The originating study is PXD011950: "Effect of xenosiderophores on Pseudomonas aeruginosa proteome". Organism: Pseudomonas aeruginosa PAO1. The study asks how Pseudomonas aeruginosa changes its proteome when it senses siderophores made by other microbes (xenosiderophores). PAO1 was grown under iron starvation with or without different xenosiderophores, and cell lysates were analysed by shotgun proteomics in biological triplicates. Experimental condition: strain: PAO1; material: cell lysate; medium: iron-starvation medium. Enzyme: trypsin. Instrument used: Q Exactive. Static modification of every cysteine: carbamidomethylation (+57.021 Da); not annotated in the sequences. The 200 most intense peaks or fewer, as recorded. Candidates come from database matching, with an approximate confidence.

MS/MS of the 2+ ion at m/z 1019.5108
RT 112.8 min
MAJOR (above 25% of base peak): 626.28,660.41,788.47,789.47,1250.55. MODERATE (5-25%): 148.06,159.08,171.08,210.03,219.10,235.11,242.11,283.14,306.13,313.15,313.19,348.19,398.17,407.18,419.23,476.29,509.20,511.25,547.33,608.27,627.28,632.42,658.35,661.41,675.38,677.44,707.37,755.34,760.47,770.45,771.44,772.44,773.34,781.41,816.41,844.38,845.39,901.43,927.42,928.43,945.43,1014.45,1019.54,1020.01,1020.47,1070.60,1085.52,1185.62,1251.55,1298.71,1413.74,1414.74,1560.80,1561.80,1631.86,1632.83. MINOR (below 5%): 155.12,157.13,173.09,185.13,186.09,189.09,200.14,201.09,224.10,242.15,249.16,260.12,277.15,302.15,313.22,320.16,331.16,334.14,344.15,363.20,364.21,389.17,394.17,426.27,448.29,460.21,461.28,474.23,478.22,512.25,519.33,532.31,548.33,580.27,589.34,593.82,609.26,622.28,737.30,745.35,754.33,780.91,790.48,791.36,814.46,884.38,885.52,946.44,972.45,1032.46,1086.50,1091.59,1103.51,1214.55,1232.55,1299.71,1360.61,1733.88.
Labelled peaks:
148.06,y1
157.13,int(IA-CO)
159.08,int(SA)
171.08,int(TS-H2O)
173.09,int(AT)
185.13,int(IA)
186.09,int(GQ)
189.09,int(TS)
200.14,b2
201.09,y2-H2O
219.10,y2
235.11,int(AY)
242.11,int(ATS-H2O)
242.15,int(LQ)
249.16,int(YI-CO)
260.12,int(ATS)
277.15,int(YI)
283.14,int(QPG)
302.15,int(FAT-H2O)
306.13,y3
313.19,int(ALQ)
320.16,int(FAT)
334.14,int(DFA)
344.15,int(DLD)
348.19,int(AYI)
363.20,b3
389.17,y4-H2O
398.17,int(PGQD)
407.18,y4
419.23,int(AYIA)
426.27,int(IALQ)
448.29,a4
460.21,y5-H2O
461.28,int(YIAL)
476.29,b4
478.22,y5
511.25,int(PGQDL)
512.25,int(PGQDL) isotope
519.33,a5
547.33,b5
548.33,b5 isotope
626.28,int(PGQDLD)
627.28,int(PGQDLD) isotope
660.41,b6
661.41,b6 isotope
707.37,b13²⁺
760.47,a7
770.45,b7-H2O
771.44,b7-NH3
772.44,b7-NH3 isotope
780.91,b14²⁺
788.47,b7
789.47,b7 isotope
790.48,b7 2nd isotope
885.52,b8
1070.60,b10
1185.62,b11
1232.55,y12-H2O
1250.55,y12
1251.55,y12 isotope
1298.71,b12
1299.71,b12 isotope
1360.61,y13-H2O
1413.74,b13
1414.74,b13 isotope
1560.80,b14
1561.80,b14 isotope
1631.86,b15
Suggested sequence: KAYIALQPGQDLDFATSAE
Confidence: high
Mods: none
Elemental formula: C91H140N22O31
Matched intensity: 71%
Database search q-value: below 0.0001
Protein match: Large ribosomal subunit protein uL23 (rplW, Q9HWD7)
Location: 81-99
Protein's organism: Pseudomonas aeruginosa